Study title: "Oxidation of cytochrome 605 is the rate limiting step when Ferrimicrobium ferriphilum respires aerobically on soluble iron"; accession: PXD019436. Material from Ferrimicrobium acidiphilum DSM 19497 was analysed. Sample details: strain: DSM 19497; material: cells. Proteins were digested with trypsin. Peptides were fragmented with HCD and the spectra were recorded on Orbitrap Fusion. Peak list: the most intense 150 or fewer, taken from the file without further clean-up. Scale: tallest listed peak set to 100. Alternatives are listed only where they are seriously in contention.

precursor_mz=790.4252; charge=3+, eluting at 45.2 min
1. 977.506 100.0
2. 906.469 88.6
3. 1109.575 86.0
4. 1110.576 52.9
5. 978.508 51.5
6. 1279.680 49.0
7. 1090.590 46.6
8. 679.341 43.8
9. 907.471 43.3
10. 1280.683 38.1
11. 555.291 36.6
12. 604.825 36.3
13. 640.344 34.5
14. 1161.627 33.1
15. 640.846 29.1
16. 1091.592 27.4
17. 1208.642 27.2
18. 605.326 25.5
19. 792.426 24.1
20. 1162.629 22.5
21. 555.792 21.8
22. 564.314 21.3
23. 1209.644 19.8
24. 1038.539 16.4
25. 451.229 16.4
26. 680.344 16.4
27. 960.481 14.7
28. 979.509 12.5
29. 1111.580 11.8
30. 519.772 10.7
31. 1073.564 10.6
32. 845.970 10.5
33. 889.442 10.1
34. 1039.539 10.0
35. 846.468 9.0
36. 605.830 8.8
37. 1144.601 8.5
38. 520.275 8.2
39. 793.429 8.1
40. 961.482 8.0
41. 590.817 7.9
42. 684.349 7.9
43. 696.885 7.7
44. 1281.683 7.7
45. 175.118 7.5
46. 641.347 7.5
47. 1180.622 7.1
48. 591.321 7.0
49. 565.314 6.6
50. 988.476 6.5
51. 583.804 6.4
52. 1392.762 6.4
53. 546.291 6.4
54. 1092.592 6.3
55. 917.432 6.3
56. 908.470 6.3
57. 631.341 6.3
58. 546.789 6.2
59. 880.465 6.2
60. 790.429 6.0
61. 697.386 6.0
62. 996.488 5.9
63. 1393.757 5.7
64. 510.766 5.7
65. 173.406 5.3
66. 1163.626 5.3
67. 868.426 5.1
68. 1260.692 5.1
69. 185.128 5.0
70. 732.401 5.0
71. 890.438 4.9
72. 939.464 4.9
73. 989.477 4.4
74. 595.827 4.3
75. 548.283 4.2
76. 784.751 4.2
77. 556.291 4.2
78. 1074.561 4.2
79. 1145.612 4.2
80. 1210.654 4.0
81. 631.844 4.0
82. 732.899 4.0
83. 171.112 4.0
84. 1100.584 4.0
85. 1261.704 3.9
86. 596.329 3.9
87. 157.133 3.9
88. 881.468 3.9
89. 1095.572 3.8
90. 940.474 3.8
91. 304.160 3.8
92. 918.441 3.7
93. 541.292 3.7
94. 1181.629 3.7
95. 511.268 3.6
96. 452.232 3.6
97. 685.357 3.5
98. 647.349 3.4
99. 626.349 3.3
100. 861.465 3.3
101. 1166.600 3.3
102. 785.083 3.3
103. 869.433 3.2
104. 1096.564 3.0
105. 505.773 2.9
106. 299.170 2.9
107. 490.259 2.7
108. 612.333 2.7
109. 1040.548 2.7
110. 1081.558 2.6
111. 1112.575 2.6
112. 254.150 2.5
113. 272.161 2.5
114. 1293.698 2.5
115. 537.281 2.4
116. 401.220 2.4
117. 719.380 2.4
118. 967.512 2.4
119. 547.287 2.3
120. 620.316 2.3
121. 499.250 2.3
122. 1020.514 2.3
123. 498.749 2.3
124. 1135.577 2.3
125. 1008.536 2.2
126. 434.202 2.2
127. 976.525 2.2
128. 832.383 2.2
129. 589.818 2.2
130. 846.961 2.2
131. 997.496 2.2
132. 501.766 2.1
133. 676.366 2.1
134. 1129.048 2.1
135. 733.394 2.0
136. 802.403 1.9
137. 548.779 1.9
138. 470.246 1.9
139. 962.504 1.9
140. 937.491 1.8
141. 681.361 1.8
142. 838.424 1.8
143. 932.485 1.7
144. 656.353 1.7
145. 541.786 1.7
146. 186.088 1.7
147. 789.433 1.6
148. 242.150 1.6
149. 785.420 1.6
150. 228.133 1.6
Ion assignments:
ion	m/z
y1 +R	175.118
y2 +E	304.160
y3 +F	451.229
y4 +I	564.314
y5 +D	679.341
y6 +L	792.426
y7 +N	906.469
y8 +A	977.506
y9 +L	1090.590
y10 +A	1161.627
y11 +V	1260.692
b2 +GI	171.112
b3 +T	272.161
b7	684.349
b9 +PV	880.465
b11 +SA	1038.539
b11++	519.772
b12 +A	1109.575
b12++	555.291
b13 +V	1208.642
b13++	604.825
b14 +A	1279.680
b14++	640.344
b15 +L	1392.762
b15++	696.885
b16++ +A	732.401
b18++ +NL	845.970
y3-NH3	434.202
y7-NH3	889.442
y8-NH3	960.481
y9-NH3	1073.564
y9-NH3++	537.281
y10-NH3	1144.601
b3-H2O	254.150
b4-H2O	401.220
b11-H2O++	510.766
b12-H2O++	546.291
b14-H2O++	631.341
a7	656.353
precursor-NH3+++	784.751
precursor+++	790.429
int AL-CO	157.133
int AL	185.128
int AN	186.088
int NL	228.133
int AAV	242.150
int LAN	299.170
y3 iso1	452.232
b11-H2O++ iso1	511.268
b11++ iso1	520.275
b12-H2O++ iso1	546.789
b12-H2O++ iso2	547.287
b12++ iso1	555.792
b12++ iso2	556.291
y4 iso1	565.314
b13++ iso1	605.326
b13++ iso2	605.830
b14-H2O++ iso1	631.844
b14++ iso1	640.846
b14++ iso2	641.347
y5 iso1	680.344
b7 iso1	685.357
b15++ iso1	697.386
b16++ iso1	732.899
b16++ iso2	733.394
precursor-NH3+++ iso1	785.083
precursor-NH3+++ iso2	785.420
y6 iso1	793.429
b18++ iso1	846.468
b9 iso1	881.468
y7-NH3 iso1	890.438
y7 iso1	907.471
y7 iso2	908.470
y8-NH3 iso1	961.482
y8 iso1	978.508
y8 iso2	979.509
b11 iso1	1039.539
b11 iso2	1040.548
y9-NH3 iso1	1074.561
y9 iso1	1091.592
y9 iso2	1092.592
b12 iso1	1110.576
b12 iso2	1111.580
b12 iso3	1112.575
y10-NH3 iso1	1145.612
y10 iso1	1162.629
y10 iso2	1163.626
b13 iso1	1209.644
b13 iso2	1210.654
y11 iso1	1261.704
b14 iso1	1280.683
b14 iso2	1281.683
b15 iso1	1393.757
Suggested sequence: GITFAGHPVSAAVALANLDIFER (99%)
Modifications: none | Formula: C108H169N29O31 | Theoretical neutral mass: 2368.2539 Da | Precursor error: -0.1 ppm | Bonds covered: 16 of 22 | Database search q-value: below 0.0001 | Protein match: L-lysine--8-amino-7-oxononanoate transaminase (bioK1, A0A0D8FYE0) | Protein's organism: Ferrimicrobium acidiphilum | Observed mass: 2368.254 Da | Termini: one end was not made by the enzyme | Residues the ladder does not order: G1-I2, F4-H7, P8-V9, S10-A11